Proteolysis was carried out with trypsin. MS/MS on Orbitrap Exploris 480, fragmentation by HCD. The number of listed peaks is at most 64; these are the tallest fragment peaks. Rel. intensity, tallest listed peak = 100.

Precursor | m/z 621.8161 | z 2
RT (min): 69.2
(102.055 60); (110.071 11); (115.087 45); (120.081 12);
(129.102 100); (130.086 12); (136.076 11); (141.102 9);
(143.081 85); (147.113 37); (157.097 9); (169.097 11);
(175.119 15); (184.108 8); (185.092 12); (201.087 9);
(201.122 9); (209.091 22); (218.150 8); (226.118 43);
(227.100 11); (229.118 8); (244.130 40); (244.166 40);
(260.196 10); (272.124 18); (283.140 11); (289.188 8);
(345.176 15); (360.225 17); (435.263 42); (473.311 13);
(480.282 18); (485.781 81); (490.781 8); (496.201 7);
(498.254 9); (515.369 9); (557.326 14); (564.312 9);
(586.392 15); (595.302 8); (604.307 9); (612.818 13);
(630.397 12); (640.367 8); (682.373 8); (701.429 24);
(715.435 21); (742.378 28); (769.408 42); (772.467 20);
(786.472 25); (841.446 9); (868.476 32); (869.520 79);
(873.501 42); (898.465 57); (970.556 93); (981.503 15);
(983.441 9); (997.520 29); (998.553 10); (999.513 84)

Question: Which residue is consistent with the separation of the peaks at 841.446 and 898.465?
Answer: A residue mass of 57.021, that of glycine (G), matches the observed gap of 57.019.

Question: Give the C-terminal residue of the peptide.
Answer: Lysine (K)

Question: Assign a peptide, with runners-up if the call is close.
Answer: DKTGVFDGYIK
Match probability: 90%

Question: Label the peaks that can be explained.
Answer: 120.08 immonium F, 129.10 y(1)-18, 130.09 y(1)-17, 136.08 immonium Y, 147.11 y(1), 226.12 b(2)-18, 227.10 b(2)-17, 244.13 b(2), 260.20 y(2), 345.18 b(3), 480.28 y(4), 564.31 y(10)(2+), 595.30 y(5), 612.82 precursor-18(2+), 742.38 y(6), 841.45 y(7), 898.47 y(8), 981.50 y(9)-18, 983.44 b(9), 999.51 y(9)
Probable second peptide in the scan: KPVSIDEVEPAADIVKR (3+, m/z 622.68): 175.12 y(1), 515.37 y(4), 630.40 y(5), 640.37 b(6), 701.43 y(6), 769.41 b(7), 772.47 y(7), 868.48 b(8), 869.52 y(8), 997.52 b(9)